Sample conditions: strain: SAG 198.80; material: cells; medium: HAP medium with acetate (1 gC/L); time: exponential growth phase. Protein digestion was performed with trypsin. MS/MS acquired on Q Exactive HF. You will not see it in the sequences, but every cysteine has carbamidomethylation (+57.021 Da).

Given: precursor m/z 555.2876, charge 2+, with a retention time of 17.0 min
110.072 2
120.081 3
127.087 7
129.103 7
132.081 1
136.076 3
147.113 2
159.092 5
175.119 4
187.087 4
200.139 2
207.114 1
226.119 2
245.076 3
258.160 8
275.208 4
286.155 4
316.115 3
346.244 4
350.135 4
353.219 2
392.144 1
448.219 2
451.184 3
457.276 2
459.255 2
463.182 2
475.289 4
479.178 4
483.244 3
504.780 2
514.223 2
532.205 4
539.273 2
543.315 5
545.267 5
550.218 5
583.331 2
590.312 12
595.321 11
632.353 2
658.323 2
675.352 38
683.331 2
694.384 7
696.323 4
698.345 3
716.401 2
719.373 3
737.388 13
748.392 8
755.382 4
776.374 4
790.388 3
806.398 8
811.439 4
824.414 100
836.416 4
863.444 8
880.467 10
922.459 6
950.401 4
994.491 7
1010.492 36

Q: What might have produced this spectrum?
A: VWSFDEAKK
Confidence: 99%
Alternatives: none

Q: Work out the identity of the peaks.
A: F immonium = 120.081, y1-H2O = 129.103, y1 = 147.113, W immonium = 159.092, internal AK = 200.139, internal DE = 245.076, a2 = 258.160, y2 = 275.208, b2 = 286.155, internal DEA = 316.115, y3 = 346.244, internal SFD = 350.135, internal FDE = 392.144, y4-H2O = 457.276, internal FDEA = 463.182, y4 = 475.289, internal SFDE = 479.178, y5 = 590.312, y6-H2O = 719.373, y6 = 737.388, y7-H2O = 806.398, y7 = 824.414, y8 = 1010.492

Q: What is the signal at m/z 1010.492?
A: The peak at m/z 1010.492 belongs to y8, i.e. the last 8 residues (WSFDEAKK), charge 1+.